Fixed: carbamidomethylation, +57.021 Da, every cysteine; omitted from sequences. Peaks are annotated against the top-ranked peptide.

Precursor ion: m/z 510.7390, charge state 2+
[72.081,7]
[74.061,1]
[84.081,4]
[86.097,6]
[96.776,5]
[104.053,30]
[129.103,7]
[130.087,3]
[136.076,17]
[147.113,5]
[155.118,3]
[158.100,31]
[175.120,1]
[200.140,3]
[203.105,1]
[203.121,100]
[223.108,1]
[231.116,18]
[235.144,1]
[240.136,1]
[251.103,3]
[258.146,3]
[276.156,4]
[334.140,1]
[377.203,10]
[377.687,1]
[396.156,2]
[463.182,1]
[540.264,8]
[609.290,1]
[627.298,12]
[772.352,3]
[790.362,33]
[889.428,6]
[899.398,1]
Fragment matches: y_1 +K at 147.113; y_2 +E at 276.156; y_3 +T at 377.203; y_4 +Y at 540.264; y_5 +S at 627.298; y_6 +Y at 790.362; y_7 +V at 889.428; b_2 +MV at 231.116; y_1-H2O at 129.103; y_1-NH3 at 130.087; y_2-H2O at 258.146; y_5-H2O at 609.290; y_6-H2O at 772.352; a_2 at 203.121; int YS-CO at 223.108; int YS at 251.103; immonium V at 72.081; immonium T at 74.061; immonium K-NH3 at 84.081; immonium M at 104.053; immonium Y at 136.076
Best match: MVYSYTEK, confident, 99%
Chemical formula: C46H69N9O15S; Backbone bonds with an ion: 7 of 7; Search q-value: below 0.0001; Source protein: DNA-directed RNA polymerase subunit beta (rpoB, P0A8V4); Order taken from the database: none

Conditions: The study covers Escherichia coli and Bacillus subtilis subsp. subtilis 6051-HGW. Experimental condition: strain: K12; material: cells; medium: M9 minimal medium with glucose; treatment: glucose-2-13C labeling; dose: 0% 13C2 glucose (natural abundance). Protein digestion was performed with trypsin. Spectra from Q Exactive Plus, fragmentation method HCD.